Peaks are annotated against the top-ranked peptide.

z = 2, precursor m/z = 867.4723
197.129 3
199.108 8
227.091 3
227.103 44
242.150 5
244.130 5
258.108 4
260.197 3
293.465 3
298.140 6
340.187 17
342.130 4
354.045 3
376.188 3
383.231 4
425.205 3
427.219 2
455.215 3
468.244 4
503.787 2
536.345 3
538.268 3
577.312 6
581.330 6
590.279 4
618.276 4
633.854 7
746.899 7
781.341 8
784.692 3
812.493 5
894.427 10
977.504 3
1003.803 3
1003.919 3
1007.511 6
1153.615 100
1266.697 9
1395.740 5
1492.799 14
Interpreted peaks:
199.108  internal PE-CO
227.103  internal PE
242.150  b3
260.197  y2
298.140  internal APE
340.187  internal PEI
342.130  internal PED
455.215  internal IPED
468.244  b5
536.345  y4
577.312  y9^2
581.330  b6
618.276  internal PEDLY
633.854  y10^2
746.899  y12^2
781.341  internal PEDLYY
812.493  y6
1153.615  y9
1266.697  y10
1395.740  y11
1492.799  y12
Best hit: GLAPEIPEDLYYLIK (very strong, 99%)
Modified residues: none
Formula: C83H128N16O24
Monoisotopic mass: 1732.9287 Da
Precursor error: +0.8 ppm
Matched intensity: 79%
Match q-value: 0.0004
Protein match: Small ribosomal subunit protein uS15 (RPS13, P05756)
Location: 79-93
Protein's organism: Saccharomyces cerevisiae
Stretches of unproven order: G1-A3, P7-D9, L10-Y11, Y12-L13, I14-K15

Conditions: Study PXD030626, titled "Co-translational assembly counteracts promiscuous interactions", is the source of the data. Species sampled: Saccharomyces cerevisiae. Sample conditions: material: affinity pull-down eluate. Protease: trypsin. What were the spectra measured on? Orbitrap Fusion Lumos. Multiply charged fragments may be listed at their singly charged m/z, since the data were charge-deconvoluted.